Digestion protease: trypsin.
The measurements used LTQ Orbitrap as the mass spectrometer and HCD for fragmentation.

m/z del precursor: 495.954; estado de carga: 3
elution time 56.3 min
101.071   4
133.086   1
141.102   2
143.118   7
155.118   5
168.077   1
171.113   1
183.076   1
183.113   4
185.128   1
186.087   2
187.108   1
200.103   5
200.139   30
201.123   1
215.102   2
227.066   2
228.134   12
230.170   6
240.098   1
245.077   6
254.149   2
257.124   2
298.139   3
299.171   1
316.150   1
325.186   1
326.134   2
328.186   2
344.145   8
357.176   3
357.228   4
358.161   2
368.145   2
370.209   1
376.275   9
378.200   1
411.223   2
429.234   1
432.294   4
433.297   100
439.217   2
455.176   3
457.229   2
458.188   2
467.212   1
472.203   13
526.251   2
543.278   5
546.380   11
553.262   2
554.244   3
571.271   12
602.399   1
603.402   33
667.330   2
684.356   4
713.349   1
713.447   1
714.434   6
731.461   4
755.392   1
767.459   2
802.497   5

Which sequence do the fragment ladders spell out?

Precursor record: m/z 495.954 | charge 3+ | neutral mass 1484.840 Da.

Stepping through the y ions from the C-terminus, beginning from water plus a proton (19.018):
y1 376.275: +357.257 = K(+229.16)
y2 433.297: +57.022 = G
y3 546.380: +113.083 = L/I
y4 603.402: +57.022 = G
y5 731.461: +128.059 = Q
y6 802.497: +71.036 = A
The whole peptide (MH+) lies 683.35 above the last y ion, matching residues not identified by this step

b ladder as read from the N-terminus, with a proton (1.007) as the base:
b2 228.134: +227.127 = perhaps A + R, or L/I + N, or Q + V (order unknown)
b3 357.176: +129.042 = E
b4 472.203: +115.027 = D
b5 571.271: +99.068 = V
b6 684.356: +113.085 = L/I
b7 755.392: +71.036 = A

That gives (227.127 Da)EDVLAQGLGK[+229.1629]; these steps do not settle the rest. Read L as L or I.

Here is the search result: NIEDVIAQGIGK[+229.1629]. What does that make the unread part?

Gap 227.127 -> NI (227.127)
Total: 1484.840 Da calculated, 1484.840 Da from the precursor.

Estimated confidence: 99%
Assignments: y1 = 376.275, y2 = 433.297, y3 = 546.380, y4 = 603.402, y5 = 731.461, y6 = 802.497, b2 = 228.134, b3 = 357.176, b4 = 472.203, b5 = 571.271, b6 = 684.356, b7 = 755.392, y5-NH3 = 714.434, b4-NH3 = 455.176, b5-H2O = 553.262, b5-NH3 = 554.244, b6-NH3 = 667.330, a2 = 200.139, a5 = 543.278, int GI-CO = 143.118, int GI = 171.113, int IA = 185.128, int QG = 186.087, int DV-CO = 187.108, int AQ = 200.103, int DV = 215.102, int ED-H2O = 227.066, int ED = 245.077, int AQG = 257.124, int QGI = 299.171, int EDV-H2O = 326.134, int DVI = 328.186, int EDV = 344.145, int IED = 358.161, int IAQG = 370.209, int IEDV = 457.229, imm(Q) = 101.071, intact tag = 230.170